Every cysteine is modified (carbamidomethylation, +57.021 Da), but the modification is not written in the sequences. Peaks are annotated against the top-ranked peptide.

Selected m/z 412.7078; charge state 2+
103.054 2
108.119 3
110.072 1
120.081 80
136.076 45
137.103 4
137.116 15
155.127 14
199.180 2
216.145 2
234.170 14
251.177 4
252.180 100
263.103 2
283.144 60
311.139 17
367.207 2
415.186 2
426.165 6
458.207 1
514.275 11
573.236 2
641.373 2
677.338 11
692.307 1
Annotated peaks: 120.081 [immonium F], 136.076 [immonium Y], 283.144 [a2], 311.139 [b2], 514.275 [y5], 677.338 [y6]
Possible peptides:
1) FYVMPAP, probability 0.70

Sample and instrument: Species: Homo sapiens. Tandem mass spectra were obtained by HCD.